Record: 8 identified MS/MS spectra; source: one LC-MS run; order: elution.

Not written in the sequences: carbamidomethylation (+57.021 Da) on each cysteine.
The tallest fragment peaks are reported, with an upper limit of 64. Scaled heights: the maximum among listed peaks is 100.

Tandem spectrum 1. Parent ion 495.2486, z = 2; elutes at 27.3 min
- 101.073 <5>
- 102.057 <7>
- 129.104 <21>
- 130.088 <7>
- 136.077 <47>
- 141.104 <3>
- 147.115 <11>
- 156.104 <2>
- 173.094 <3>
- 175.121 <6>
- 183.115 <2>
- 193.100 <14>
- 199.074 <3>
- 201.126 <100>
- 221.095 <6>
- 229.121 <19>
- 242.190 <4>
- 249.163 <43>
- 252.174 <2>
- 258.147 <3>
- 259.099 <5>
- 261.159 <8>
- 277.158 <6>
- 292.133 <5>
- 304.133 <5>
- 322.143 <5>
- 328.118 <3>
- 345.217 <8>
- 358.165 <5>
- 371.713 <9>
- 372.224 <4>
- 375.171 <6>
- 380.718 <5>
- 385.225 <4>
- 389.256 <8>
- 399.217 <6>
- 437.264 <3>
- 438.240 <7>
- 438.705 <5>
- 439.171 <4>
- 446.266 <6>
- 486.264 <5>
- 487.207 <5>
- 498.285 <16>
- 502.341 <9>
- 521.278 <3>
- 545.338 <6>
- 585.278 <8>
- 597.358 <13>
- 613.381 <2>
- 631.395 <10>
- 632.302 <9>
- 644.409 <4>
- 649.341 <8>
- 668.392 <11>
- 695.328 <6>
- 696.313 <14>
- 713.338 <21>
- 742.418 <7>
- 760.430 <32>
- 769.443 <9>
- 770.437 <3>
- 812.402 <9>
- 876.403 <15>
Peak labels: 147.115 = y1, 438.240 = y3, 585.278 = y4, 713.338 = y5, 876.403 = y6, 438.705 = y6++, 277.158 = b2, 129.104 = y1-H2O, 130.088 = y1-NH3, 258.147 = y2-NH3, 521.278 = y4-CH4SO, 649.341 = y5-CH4SO, 696.313 = y5-NH3, 812.402 = y6-CH4SO, 249.163 = a2, 439.171 = internal-YQM(+15.99), 101.073 = imm(Q), 136.077 = imm(Y)
ID: LYQM(+15.99)YQK (very strong, 99%)
Modifications: oxidation on M4 | Share of listed intensity explained: 36% | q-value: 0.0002 | Protein match: GNAT family N-acetyltransferase (RAK27_01375, A0AAW9JYM9)

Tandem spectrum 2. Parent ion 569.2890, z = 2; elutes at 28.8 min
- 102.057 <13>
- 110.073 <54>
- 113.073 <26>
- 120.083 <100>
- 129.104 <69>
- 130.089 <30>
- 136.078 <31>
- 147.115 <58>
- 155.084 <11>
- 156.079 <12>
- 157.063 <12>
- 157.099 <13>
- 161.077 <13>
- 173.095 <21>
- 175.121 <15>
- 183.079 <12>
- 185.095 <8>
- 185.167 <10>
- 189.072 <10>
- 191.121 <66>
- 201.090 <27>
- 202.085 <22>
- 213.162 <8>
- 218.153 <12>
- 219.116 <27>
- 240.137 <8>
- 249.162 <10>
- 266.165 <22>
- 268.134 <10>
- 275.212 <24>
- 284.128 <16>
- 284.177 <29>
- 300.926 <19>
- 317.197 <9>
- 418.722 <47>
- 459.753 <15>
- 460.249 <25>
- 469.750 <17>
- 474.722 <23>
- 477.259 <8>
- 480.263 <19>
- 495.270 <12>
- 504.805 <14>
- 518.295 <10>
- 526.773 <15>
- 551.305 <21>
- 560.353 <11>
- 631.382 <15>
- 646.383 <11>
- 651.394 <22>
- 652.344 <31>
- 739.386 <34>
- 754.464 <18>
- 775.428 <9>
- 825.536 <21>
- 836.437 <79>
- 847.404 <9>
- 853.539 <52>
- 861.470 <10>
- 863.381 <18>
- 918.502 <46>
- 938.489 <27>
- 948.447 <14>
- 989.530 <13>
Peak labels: 175.121 = y1, 317.197 = y3, 480.263 = y4, 551.305 = y5, 652.344 = y6, 739.386 = y7, 836.437 = y8, 418.722 = y8++, 201.090 = b2, 183.079 = b2-H2O, 284.128 = b3-H2O, 102.057 = a1, 173.095 = a2, 136.078 = imm(Y)
ID: EATPSTAYAAR (very strong, 99%)
Modifications: none | Share of listed intensity explained: 25% | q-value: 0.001 | Protein match: Prephenate dehydratase (pheA, A0AAW9K2I3)

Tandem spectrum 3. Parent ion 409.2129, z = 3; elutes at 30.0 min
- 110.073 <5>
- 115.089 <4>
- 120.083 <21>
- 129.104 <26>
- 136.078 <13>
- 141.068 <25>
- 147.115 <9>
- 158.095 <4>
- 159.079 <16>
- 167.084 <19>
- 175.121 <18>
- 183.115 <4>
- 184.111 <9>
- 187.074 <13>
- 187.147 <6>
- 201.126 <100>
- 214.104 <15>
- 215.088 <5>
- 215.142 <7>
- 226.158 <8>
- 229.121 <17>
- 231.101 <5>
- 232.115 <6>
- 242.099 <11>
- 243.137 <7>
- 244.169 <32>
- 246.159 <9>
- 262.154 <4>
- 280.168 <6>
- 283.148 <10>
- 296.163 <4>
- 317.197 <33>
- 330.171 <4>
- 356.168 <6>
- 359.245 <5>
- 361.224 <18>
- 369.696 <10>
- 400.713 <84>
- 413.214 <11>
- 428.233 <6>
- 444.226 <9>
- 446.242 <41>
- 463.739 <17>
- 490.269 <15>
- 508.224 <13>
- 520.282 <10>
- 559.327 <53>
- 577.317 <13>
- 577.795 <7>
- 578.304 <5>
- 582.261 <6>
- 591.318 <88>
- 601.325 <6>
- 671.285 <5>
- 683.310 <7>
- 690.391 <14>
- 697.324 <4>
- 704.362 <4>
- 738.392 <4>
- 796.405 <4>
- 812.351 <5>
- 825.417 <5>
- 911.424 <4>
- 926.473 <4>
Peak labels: 147.115 = y1, 244.169 = y2, 601.325 = y5, 738.392 = y6, 369.696 = y6++, 825.417 = y7, 413.214 = y7++, 926.473 = y8, 463.739 = y8++, 520.282 = y9++, 577.795 = y10++, 187.074 = b2, 129.104 = y1-H2O, 226.158 = y2-H2O, 159.079 = a2, 110.073 = imm(H)
ID: ADLTSHEEVPK (very strong, 99%)
Modifications: none | Share of listed intensity explained: 19% | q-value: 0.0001 | Protein match: Response regulator transcription factor (RAK27_01165, A0AAW9K1J1)

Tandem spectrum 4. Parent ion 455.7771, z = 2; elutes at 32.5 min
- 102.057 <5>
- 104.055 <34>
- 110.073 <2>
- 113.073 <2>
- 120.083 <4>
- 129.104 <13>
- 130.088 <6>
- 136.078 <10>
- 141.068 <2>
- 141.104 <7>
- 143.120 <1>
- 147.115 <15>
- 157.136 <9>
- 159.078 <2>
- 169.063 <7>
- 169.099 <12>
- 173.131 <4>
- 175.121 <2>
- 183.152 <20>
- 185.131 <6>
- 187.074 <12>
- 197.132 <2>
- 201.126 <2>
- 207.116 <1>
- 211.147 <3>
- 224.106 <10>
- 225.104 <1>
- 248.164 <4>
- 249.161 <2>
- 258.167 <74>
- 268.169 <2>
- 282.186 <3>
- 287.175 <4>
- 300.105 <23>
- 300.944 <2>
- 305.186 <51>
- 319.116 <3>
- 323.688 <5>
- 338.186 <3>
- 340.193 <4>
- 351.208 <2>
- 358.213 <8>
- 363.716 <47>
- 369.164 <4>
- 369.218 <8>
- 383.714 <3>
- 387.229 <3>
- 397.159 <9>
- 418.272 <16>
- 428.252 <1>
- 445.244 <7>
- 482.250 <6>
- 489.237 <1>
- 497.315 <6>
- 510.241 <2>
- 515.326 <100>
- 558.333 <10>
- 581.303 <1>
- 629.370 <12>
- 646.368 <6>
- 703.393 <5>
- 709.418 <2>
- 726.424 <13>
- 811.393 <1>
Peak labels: 147.115 = y1, 358.213 = y3, 445.244 = y4, 558.333 = y5, 629.370 = y6, 726.424 = y7, 363.716 = y7++, 185.131 = b2, 282.186 = b3, 129.104 = y1-H2O, 130.088 = y1-NH3, 157.136 = a2, 369.218 = internal-PAIS
ID: LAPAISPNK (very strong, 99%)
Modifications: none | Share of listed intensity explained: 24% | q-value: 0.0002

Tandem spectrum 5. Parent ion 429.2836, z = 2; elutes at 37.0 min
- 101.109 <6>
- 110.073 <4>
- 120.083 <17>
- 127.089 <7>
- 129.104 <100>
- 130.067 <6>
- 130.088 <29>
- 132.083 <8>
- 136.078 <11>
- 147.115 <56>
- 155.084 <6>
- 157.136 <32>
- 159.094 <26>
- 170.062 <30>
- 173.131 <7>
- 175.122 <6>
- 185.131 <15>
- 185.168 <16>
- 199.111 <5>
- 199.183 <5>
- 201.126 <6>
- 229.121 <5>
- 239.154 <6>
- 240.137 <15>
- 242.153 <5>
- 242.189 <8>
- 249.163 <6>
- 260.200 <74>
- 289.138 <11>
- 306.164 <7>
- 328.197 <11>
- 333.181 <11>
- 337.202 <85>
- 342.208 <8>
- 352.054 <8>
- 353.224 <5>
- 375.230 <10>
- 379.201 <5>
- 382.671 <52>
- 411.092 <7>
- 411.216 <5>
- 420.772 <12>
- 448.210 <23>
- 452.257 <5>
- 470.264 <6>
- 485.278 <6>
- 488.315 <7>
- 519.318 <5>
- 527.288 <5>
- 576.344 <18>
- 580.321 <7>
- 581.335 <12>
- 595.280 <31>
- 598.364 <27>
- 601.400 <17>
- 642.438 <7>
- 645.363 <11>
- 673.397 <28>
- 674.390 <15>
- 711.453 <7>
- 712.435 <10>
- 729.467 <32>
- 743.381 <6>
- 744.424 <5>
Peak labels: 147.115 = y1, 260.200 = y2, 375.230 = y3, 488.315 = y4, 601.400 = y5, 729.467 = y6, 598.364 = b5, 711.453 = b6, 129.104 = y1-H2O, 130.088 = y1-NH3, 242.189 = y2-H2O, 712.435 = y6-NH3, 239.154 = b2-H2O, 240.137 = b2-NH3, 353.224 = b3-NH3, 581.335 = b5-NH3, 101.109 = a1, 420.772 = precursor-NH3++, 342.208 = internal-LID, 470.264 = internal-QLID
ID: KQLIDLK (strong, 95%)
Modifications: none | Share of listed intensity explained: 43% | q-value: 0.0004

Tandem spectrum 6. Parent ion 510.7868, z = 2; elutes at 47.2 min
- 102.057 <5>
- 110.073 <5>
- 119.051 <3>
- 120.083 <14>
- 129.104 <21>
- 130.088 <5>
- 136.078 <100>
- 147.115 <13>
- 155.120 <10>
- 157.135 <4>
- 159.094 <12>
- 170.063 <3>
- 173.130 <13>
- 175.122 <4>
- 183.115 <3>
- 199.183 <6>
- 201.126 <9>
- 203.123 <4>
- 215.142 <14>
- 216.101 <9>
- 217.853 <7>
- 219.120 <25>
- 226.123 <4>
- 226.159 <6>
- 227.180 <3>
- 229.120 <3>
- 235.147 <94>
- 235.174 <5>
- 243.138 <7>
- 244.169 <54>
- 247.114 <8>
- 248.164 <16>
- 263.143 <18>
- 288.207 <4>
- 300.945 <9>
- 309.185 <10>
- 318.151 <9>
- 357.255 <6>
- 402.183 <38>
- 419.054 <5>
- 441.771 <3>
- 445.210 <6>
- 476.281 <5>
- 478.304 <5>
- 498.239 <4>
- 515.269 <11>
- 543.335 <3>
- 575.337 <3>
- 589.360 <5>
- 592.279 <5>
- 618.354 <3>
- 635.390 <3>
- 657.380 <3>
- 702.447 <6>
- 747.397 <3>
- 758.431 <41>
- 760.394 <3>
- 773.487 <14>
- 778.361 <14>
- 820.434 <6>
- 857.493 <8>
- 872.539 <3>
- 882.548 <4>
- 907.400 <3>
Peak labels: 147.115 = y1, 244.169 = y2, 357.255 = y3, 543.335 = y4, 657.380 = y5, 758.431 = y6, 857.493 = y7, 263.143 = b2, 129.104 = y1-H2O, 130.088 = y1-NH3, 226.159 = y2-H2O, 235.147 = a2, 173.130 = internal-VT-CO, 183.115 = internal-VT-H2O, 201.126 = internal-VT, 216.101 = internal-TN, 402.183 = internal-TNW, 515.269 = internal-TNWI, 136.078 = imm(Y), 159.094 = imm(W)
ID: YVTNWIPK (very strong, 99%)
Modifications: none | Share of listed intensity explained: 62% | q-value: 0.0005 | Protein match: Bifunctional lysylphosphatidylglycerol flippase/synthetase MprF (mprF, A0AAW9K4I0)
Probably mixed in: M(+15.99)VAILLDTK, 2+, precursor 510.30. Ions: 247.114 = b2, 248.164 = y2, 318.151 = b3, 476.281 = y4, 589.360 = y5, 702.447 = y6, 773.487 = y7

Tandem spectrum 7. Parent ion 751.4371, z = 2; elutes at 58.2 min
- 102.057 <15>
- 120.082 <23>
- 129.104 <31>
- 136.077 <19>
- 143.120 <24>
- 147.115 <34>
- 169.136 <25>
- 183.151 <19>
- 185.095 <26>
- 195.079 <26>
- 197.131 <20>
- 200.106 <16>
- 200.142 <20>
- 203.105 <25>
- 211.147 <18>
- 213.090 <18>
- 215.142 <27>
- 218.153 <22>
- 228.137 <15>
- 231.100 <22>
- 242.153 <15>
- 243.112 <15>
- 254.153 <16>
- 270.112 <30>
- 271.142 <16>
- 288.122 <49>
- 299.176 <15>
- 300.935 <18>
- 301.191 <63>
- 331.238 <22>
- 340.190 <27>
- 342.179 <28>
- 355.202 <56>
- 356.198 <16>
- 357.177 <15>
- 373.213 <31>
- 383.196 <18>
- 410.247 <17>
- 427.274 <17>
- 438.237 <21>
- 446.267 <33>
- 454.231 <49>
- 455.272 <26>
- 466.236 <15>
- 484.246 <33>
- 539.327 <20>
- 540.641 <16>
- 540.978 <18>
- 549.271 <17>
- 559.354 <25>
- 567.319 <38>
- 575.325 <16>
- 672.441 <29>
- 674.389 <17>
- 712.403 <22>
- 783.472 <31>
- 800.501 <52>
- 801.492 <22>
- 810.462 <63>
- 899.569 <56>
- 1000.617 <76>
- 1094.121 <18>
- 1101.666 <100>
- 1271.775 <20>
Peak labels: 147.115 = y1, 218.153 = y2, 331.238 = y3, 446.267 = y4, 559.354 = y5, 672.441 = y6, 800.501 = y7, 899.569 = y8, 1000.617 = y9, 1101.666 = y10, 1271.775 = y12, 231.100 = b2, 288.122 = b3, 129.104 = y1-H2O, 200.142 = y2-H2O, 783.472 = y7-NH3, 213.090 = b2-H2O, 270.112 = b3-H2O, 383.196 = b4-H2O, 484.246 = b5-H2O, 102.057 = a1, 203.105 = a2, 197.131 = internal-LT-H2O, 215.142 = internal-LT, 228.137 = internal-VQ, 242.153 = internal-QL, 373.213 = internal-TGLT
ID: ETGLTTVQLLDLAK (very strong, 99%)
Modifications: none | Share of listed intensity explained: 49% | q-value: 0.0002 | Protein match: DNA binding domain-containing protein (RAK27_08840, A0AAW9JZ31)

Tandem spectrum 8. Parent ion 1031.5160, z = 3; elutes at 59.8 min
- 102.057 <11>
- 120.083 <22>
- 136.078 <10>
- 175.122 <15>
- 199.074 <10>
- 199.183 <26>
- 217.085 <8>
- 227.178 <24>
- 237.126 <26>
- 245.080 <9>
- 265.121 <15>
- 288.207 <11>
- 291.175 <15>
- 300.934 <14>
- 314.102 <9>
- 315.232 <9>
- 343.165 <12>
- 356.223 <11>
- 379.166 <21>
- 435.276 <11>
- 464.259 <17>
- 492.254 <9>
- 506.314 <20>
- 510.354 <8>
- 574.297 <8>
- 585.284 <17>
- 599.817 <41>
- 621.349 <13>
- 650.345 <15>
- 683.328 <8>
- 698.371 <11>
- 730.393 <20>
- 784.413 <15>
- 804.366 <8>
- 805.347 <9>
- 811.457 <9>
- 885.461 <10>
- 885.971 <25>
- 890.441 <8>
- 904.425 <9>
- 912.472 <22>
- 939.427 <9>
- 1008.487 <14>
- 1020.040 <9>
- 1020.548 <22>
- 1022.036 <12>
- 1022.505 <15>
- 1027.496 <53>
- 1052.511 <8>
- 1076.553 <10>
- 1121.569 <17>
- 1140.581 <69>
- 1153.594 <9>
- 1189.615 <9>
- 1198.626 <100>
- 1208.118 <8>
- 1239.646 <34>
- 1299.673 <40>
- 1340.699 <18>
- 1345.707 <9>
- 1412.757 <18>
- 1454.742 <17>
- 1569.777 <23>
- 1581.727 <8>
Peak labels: 1198.626 = y10, 599.817 = y10++, 1299.673 = y11, 650.345 = y11++, 1412.757 = y12, 227.178 = b2, 356.223 = b3, 574.297 = b5, 730.393 = b7, 1008.487 = b9, 1121.569 = b10, 1581.727 = b14, 698.371 = y12-NH3++, 199.183 = a2, 102.057 = imm(E), 120.083 = imm(F), 136.078 = imm(Y)
ID: ILEAM(+15.99)GVDYIDESEVLTPADEEFHLLK (strong, 90%)
Modifications: oxidation on M5 | Share of listed intensity explained: 35% | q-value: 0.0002
Probably mixed in: TYGGIDNTVIDQYDAFLR, 2+, precursor 1031.01. Ions: 175.122 = y1, 265.121 = b2, 288.207 = y2, 379.166 = b4, 435.276 = y3, 492.254 = b5, 506.314 = y4, 784.413 = y6, 912.472 = y7, 1027.496 = y8, 1140.581 = y9, 1239.646 = y10, 1340.699 = y11, 1454.742 = y12, 1569.777 = y13

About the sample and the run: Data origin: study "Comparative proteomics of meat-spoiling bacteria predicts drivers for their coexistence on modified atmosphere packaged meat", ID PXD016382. The sample: material: bacterial cells; medium: meat simulation medium; time: exponential growth phase. Protease used: trypsin. Fragmentation by HCD; spectra measured on Q Exactive HF-X.